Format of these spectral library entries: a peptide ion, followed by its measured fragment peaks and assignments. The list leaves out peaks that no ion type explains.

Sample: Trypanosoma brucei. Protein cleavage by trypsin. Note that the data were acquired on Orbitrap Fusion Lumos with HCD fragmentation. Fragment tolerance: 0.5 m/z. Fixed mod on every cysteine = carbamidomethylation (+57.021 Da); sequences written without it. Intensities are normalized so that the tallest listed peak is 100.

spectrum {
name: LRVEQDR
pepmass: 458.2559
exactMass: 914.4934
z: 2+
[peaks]
peak(158.15, 23) y1-NH3
peak(175.21, 100) y1
peak(253.24, 53) b2-NH3
peak(270.24, 17) b2
peak(273.19, 8) y2-NH3
peak(341.34, 8) a3
peak(352.30, 7) b3-NH3
peak(369.27, 8) b3
peak(418.28, 20) y3
peak(449.15, 19) prec-H2O²⁺
peak(470.33, 7) a4
peak(498.33, 25) b4
peak(499.36, 8) b4 iso1
peak(547.28, 26) y4
peak(548.26, 7) y4 iso1
peak(626.41, 15) b5
peak(646.38, 65) y5
peak(647.35, 22) y5 iso1
peak(724.42, 8) b6-NH3
peak(741.44, 53) b6
peak(742.43, 27) b6 iso1
peak(785.40, 22) y6-NH3
peak(786.40, 10) y6-NH3 iso1
}
Chance of being right: 0.99